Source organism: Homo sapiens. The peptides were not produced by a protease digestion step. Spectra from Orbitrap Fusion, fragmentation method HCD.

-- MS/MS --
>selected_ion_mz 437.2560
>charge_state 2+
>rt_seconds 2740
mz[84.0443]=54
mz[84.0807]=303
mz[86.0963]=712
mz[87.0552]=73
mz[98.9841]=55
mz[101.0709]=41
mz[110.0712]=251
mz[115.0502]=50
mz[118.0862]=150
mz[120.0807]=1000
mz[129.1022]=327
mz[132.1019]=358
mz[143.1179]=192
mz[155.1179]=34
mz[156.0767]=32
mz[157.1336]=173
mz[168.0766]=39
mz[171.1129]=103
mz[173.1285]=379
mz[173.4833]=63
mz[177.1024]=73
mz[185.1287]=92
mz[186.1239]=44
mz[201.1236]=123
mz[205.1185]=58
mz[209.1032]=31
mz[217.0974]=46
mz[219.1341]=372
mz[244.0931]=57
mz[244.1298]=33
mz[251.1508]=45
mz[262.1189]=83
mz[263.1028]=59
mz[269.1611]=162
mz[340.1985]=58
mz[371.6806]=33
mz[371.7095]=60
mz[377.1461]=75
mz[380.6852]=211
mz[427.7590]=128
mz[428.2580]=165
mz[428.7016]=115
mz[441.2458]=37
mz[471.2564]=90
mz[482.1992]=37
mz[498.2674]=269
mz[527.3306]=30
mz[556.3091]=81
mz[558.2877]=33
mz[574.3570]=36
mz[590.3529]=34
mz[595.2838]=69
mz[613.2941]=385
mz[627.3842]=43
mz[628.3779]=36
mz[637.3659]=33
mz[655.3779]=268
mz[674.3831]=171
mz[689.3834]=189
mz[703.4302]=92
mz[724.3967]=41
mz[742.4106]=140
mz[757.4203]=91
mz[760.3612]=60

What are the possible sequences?
1) ALKDGAVSL (very high, 99%)

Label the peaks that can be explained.
y1 +L = 132.1019, y2 +S = 219.1341, y7 = 689.3834, b2 +AL = 185.1287, b6 = 556.3091, b7 +V = 655.3779, b8 +S = 742.4106, b8++ = 371.7095, y2-H2O = 201.1236, b7-H2O = 637.3659, b8-H2O = 724.3967, a2 = 157.1336, a7 = 627.3842, internal DGA = 244.0931, Imm-K-NH3 = 84.0807, Imm-L/I = 86.0963

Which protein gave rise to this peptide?
Neurexin-3 (NRXN3, Q9Y4C0), residues 309 to 317.

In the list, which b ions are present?
b2, b6, b7 and b8.

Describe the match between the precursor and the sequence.
The calculated m/z is 437.2556, so the error is +0.8 ppm.